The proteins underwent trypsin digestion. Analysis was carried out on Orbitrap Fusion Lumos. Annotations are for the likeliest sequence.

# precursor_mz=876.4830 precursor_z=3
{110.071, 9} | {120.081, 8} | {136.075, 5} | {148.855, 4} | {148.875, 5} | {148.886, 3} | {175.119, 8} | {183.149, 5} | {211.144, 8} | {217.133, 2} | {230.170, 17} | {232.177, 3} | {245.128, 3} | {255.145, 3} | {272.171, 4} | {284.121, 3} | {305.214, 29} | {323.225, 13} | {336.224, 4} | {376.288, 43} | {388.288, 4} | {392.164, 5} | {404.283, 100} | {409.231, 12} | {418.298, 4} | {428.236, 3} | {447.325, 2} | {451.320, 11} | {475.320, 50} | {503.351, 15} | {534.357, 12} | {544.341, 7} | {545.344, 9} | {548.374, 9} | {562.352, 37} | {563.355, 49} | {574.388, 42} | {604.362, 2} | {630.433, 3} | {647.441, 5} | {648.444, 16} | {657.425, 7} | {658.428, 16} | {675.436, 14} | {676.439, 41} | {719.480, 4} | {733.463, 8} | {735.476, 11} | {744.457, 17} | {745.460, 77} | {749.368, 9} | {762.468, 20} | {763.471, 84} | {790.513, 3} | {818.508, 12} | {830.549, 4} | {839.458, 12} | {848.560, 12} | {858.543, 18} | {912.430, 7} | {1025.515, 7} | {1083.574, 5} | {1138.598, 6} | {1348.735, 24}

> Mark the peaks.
{"110.071": "imm H", "120.081": "imm F", "136.075": "imm Y", "175.119": "y1+", "255.145": "y2-NH3+", "272.171": "y2+", "305.214": "cleaved tag", "376.288": "a1+", "392.164": "int PFM[+15.9949]", "404.283": "b1+", "409.231": "y3+", "503.351": "b2+", "574.388": "b3+", "749.368": "y6+", "790.513": "a5+", "818.508": "b5+", "912.430": "y7+", "1025.515": "y8+", "1138.598": "y9+", "1348.735": "y11+"}

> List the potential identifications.
[+304.2071]-VVAPFM[+15.9949]SNIPLLLYPQDHPR (99%)

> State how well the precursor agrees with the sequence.
The expected m/z is 876.4828, making the error +0.2 ppm.

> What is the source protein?
Prosaposin (Psap, Q61207), residues 166 to 185.

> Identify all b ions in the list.
b1, b2, b3 and b5.